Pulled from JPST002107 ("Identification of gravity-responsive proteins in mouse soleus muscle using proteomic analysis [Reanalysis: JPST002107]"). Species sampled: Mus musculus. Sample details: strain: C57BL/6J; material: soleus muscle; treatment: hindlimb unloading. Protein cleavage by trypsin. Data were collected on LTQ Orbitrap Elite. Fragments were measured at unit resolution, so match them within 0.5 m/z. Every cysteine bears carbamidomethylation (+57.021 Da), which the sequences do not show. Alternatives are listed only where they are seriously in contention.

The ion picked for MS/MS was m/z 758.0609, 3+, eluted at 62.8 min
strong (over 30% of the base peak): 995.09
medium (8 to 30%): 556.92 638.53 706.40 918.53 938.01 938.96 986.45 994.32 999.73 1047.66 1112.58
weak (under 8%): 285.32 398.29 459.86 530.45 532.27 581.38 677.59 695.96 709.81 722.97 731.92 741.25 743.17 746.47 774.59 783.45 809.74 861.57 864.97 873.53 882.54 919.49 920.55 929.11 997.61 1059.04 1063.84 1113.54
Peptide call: (carb)-IKLEQQVDDLEGSLEQEKK - 0.75; else IK(carb)LEQQVDDLEGSLEQEKK - 0.10
Neutral mass: 2271.161 Da
Annotated peaks for the leading candidate: 285.32 = b2 | 398.29 = b3 | 459.86 = y8 2+ | 532.27 = y4 | 556.92 = b9 2+ | 638.53 = y11 2+ | 695.96 = y12 2+ | 706.40 = b12 2+ or y18 3+ | 774.59 = y6 | 783.45 = b6 | 861.57 = y7 | 873.53 = y15 2+ | 882.54 = b7 | 918.53 = y8 | 919.49 = y8 isotope | 929.11 = y16-H2O 2+ | 938.01 = y16 2+ | 994.32 = y17 2+ | 997.61 = b8 | 999.73 = b17 2+ | 1047.66 = y9 | 1112.58 = b9 | 1113.54 = b9 isotope